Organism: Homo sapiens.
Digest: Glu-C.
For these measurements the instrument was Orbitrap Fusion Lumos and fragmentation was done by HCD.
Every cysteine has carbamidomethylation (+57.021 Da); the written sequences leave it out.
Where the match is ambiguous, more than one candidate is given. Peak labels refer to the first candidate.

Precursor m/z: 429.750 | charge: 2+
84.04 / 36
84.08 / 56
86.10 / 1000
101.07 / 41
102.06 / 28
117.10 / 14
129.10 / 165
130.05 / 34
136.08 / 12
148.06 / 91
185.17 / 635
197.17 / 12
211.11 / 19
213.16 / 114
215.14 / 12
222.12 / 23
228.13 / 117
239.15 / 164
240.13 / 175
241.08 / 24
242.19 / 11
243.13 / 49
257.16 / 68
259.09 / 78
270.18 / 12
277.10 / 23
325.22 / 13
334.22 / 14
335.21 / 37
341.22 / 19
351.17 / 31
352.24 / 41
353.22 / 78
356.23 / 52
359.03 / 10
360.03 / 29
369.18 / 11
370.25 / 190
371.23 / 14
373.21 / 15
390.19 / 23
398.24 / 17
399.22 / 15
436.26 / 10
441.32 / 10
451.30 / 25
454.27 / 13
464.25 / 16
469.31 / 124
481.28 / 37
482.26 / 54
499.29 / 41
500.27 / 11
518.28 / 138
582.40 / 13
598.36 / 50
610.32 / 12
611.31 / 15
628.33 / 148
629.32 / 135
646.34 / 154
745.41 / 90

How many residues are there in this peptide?
Peptide length = 7 residues.

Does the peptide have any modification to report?
None to report.

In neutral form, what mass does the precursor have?
A neutral mass of 857.485 Da follows from (m/z − 1.00728) × 2.

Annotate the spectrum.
[(148.06, "y1"), (277.10, "y2"), (390.19, "y3"), (518.28, "y4"), (646.34, "y5"), (745.41, "y6"), (373.21, "y6^2+"), (213.16, "b2"), (341.22, "b3"), (469.31, "b4"), (582.40, "b5"), (130.05, "y1-H2O"), (259.09, "y2-H2O"), (500.27, "y4-H2O"), (628.33, "y5-H2O"), (629.32, "y5-NH3"), (451.30, "b4-H2O"), (185.17, "a2"), (441.32, "a4"), (215.14, "internal IE-CO"), (228.13, "internal VQ"), (242.19, "internal KI"), (243.13, "internal IE"), (257.16, "internal QK"), (353.22, "internal KIE-H2O"), (356.23, "internal VQK"), (370.25, "internal QKI"), (371.23, "internal KIE"), (499.29, "internal QKIE"), (84.04, "imm(E-H2O)"), (84.08, "imm(K-NH3)"), (86.10, "imm(L/I)"), (101.07, "imm(Q)"), (102.06, "imm(E)")]

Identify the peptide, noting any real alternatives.
IVQKIEE [99%]

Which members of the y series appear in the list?
y1, y2, y3, y4, y5 and y6.

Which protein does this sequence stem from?
Protein SON (SON, P18583), residues 61 to 67.

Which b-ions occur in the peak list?
b2, b3, b4 and b5.